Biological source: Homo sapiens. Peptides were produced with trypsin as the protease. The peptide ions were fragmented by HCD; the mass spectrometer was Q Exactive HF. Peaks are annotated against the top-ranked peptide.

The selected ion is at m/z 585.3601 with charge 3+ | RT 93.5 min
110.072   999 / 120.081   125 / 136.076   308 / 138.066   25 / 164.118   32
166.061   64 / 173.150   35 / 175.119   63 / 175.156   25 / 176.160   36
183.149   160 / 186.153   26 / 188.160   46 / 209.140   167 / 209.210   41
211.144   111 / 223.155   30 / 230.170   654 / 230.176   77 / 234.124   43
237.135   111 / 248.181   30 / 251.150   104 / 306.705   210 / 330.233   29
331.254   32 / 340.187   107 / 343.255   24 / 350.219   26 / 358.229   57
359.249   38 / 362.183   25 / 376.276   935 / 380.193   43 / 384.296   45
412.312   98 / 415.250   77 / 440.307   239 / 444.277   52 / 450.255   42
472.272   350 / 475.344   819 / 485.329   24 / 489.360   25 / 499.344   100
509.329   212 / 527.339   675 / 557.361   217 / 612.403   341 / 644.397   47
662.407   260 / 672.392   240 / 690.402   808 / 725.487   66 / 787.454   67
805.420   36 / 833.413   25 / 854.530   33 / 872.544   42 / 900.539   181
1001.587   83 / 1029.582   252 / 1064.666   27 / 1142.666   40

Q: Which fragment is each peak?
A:
y1	376.276
y2	475.344
y3	612.403
y3++	306.705
y4	725.487
y5	854.530
y7	1064.666
b2	440.307
b3	527.339
b4	690.402
b5	787.454
b6	900.539
b7	1029.582
b8	1142.666
y1-NH3	359.249
b3-H2O	509.329
b4-H2O	672.392
a2	412.312
a3	499.344
a4	662.407
a6	872.544
a7	1001.587
internal PL-CO	183.149
internal HV-CO	209.140
internal PL	211.144
internal IH-CO	223.155
internal HV	237.135
internal IH	251.150
internal PLE	340.187
internal IHV	350.219
internal EIH-H2O	362.183
internal EIH	380.193
imm. H	110.072
imm. Y	136.076
whole tag	230.170

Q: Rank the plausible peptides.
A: [TMT6plex]-PLSYPLEIHVK[TMT6plex] (confidence 0.99)

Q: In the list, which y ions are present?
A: y1, y2, y3, y4, y5 and y7.

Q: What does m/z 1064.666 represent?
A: Peak at m/z 1064.666, assigned y7: the last 7 residues (PLEIHVK), charge 1+.